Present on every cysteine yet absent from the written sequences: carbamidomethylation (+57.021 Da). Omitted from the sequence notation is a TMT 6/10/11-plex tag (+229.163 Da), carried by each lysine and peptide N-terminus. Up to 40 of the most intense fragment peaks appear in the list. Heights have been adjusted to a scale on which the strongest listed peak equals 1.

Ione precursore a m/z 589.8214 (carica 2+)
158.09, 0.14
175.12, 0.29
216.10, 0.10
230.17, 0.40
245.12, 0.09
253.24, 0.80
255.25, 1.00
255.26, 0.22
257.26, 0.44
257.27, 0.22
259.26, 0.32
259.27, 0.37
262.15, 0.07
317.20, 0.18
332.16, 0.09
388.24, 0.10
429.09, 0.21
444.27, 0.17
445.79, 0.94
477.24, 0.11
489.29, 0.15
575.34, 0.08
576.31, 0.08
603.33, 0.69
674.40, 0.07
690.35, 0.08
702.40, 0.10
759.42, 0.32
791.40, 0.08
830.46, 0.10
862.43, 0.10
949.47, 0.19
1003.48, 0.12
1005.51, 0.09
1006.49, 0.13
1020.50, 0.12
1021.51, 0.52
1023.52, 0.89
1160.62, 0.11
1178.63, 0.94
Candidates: {"SATNVGASSR": 0.99}
Mods: only the fixed ones
Intensity explained: 39%
Backbone bonds with an ion: 9 of 9
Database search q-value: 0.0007
Protein match: Protein transport protein Sec61 subunit beta (A0A3Q2CQE6)
Residues: 7-16
Organism: Cyprinodon variegatus
Measured neutral mass: 1177.628 Da
Cleavage: one end was not made by the enzyme
Order taken from the database: none
Peak annotations:
175.12 y1
262.15 y2
477.24 y5
576.31 y6
690.35 y7
791.40 y8
862.43 y9
317.20 b1
388.24 b2
489.29 b3
603.33 b4
702.40 b5
759.42 b6
830.46 b7
158.09 y1-17
245.12 y2-17
332.16 y3-17
575.34 a4
674.40 a5
1178.63 p
216.10 GAS internal
230.17 tag ion

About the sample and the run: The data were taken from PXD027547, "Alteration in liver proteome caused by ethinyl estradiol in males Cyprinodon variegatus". Organism of origin: Cyprinodon variegatus. Recorded for this sample: run type: fraction series; material: liver; sex: male; TMT mix: 5 ethinyl estradiol 100 ng/L pools and 5 solvent control (DMSO) pools; time: 7 days exposure. The protease used was trypsin. Acquisition instrument: LTQ Orbitrap Elite.